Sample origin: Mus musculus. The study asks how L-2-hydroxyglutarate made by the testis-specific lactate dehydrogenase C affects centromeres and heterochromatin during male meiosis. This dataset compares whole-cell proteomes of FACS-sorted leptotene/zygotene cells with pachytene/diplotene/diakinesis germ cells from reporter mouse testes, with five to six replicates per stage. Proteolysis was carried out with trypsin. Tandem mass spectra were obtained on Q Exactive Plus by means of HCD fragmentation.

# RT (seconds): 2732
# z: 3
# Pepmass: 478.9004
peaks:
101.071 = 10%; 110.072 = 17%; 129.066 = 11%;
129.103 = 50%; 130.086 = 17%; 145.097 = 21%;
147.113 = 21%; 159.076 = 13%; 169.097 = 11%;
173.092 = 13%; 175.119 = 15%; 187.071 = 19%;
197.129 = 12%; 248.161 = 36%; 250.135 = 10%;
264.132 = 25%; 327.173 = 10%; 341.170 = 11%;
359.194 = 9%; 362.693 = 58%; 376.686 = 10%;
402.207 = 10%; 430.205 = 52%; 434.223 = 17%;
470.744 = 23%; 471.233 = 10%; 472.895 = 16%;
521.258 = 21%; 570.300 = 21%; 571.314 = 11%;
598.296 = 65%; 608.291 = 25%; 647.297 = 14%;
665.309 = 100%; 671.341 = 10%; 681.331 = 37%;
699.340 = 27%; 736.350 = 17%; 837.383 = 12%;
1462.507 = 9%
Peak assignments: 147.11: y1, 248.16: y2, 434.22: y4, 521.26: y5, 608.29: y6, 665.31: y7, 736.35: y8, 837.38: y9, 430.21: b4, 264.13: b5++, 598.30: b6, 699.34: b7, 129.10: y1-H2O, 130.09: y1-NH3, 359.19: y3-H2O, 647.30: y7-H2O, 681.33: b7-H2O, 341.17: b7-H2O++, 376.69: b8-H2O++, 402.21: a4, 570.30: a6, 472.90: precursor-H2O+++, 101.07: AG-CO internal, 129.07: AG internal, 145.10: AT-CO internal, 159.08: GT internal, 169.10: PA internal, 173.09: AT internal, 187.07: GE internal
Assignment: DRGTPATAGSSGETK
ID confidence: very strong
Mods: none
Molecular formula: C56H95N19O25
Error: +3.3 ppm
Share of listed intensity explained: 79%
Bonds covered: 10 of 14
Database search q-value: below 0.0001
Observed mass: 1433.679 Da
Order taken from the database: D1-T4, G12-E13